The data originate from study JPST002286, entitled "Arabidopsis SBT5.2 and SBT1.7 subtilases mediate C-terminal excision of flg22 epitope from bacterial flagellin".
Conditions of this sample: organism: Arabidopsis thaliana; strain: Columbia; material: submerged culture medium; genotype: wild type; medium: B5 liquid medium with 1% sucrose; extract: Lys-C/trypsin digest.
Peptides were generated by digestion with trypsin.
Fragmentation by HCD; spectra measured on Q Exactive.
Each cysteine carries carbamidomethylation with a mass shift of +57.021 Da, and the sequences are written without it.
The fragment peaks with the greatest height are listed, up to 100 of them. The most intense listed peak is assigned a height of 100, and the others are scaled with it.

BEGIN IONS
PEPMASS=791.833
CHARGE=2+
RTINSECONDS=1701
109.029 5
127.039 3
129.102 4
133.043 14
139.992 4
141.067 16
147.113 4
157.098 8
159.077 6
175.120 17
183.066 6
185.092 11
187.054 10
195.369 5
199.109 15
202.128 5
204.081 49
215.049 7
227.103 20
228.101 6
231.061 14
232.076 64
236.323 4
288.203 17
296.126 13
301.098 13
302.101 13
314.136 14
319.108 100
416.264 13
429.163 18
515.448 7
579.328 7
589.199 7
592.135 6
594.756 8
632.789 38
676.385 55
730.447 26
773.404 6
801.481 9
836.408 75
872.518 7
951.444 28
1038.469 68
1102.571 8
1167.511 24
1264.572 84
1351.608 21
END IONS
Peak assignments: 175.120: y1 +R; 288.203: y2 +I; 416.264: y3 +Q; 579.328: y4 +Y; 676.385: y5 +P; 836.408: y6 +C; 951.444: y7 +D; 1038.469: y8 +S; 1167.511: y9 +E; 1264.572: y10 +P; 632.789: y10²⁺; 1351.608: y11 +S; 232.076: b2 +CA; 319.108: b3 +S; 301.098: b3-H2O; 133.043: a1; 204.081: a2; 141.067: int(AS-H2O); 157.098: int(SP-CO); 159.077: int(AS); 185.092: int(SP); 199.109: int(PE-CO); 227.103: int(PE); 296.126: int(SPE-H2O); 314.136: int(SPE); 429.163: int(PESD); 589.199: int(PESDC)
Leading candidate: CASPESDCPYQIR [99%]
Modified residues: only the fixed ones | Matched intensity: 83% | Bonds covered: 11 of 12 | Measured neutral mass: 1581.651 Da | Order not shown by the fragments: C1-A2